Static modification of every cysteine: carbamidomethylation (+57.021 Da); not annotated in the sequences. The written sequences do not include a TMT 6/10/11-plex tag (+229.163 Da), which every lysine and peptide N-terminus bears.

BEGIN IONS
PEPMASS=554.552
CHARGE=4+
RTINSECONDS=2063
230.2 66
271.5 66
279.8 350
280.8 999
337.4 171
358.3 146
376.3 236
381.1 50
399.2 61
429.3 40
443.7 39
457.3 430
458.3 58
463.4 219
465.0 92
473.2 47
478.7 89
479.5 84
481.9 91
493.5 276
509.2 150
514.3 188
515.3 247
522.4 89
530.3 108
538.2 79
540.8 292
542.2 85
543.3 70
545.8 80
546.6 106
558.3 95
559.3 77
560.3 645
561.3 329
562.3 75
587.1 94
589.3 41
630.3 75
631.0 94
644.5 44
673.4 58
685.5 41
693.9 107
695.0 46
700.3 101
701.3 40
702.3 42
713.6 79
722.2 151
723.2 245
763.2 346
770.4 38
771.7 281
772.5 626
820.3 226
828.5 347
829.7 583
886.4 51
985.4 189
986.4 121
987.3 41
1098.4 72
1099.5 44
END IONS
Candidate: QVTPDGESDEVGVIPSK, probability 0.99
Theoretical neutral mass: 2214.1785 Da
Intensity explained: 61%
Species: Homo sapiens
Precursor neutral mass: 2214.179 Da
Peak identities:
- 279.8: b3^2
- 280.8: y3^2
- 337.4: y4^2
- 358.3: b1 or y1-H2O
- 376.3: y1
- 429.3: a2
- 457.3: b2
- 458.3: b2 M+1
- 463.4: y2
- 465.0: y7^2
- 478.7: b7^2
- 522.4: b8^2
- 530.3: a3
- 558.3: b3
- 560.3: y3
- 587.1: y9^2
- 630.3: y10^2
- 644.5: b10^2
- 673.4: y4
- 693.9: b11^2
- 722.2: b12^2
- 723.2: y12^2
- 763.2: b13-H2O^2
- 770.4: b5
- 772.5: y5
- 828.5: b14^2
- 829.7: y14^2 or y6

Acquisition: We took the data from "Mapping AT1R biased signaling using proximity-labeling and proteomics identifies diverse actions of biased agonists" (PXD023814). Material from Homo sapiens was analysed. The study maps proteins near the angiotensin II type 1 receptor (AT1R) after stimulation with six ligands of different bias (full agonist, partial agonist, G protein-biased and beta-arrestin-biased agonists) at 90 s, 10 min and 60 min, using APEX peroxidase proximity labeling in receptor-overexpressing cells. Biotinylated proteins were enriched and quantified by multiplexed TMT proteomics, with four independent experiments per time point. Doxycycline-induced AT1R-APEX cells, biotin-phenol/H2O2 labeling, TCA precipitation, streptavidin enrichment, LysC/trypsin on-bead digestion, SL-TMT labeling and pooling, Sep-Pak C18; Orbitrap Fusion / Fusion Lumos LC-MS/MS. Peptides were generated by digestion with trypsin. Tandem mass spectra were obtained by CID. Fragment m/z values are accurate only to about 0.5.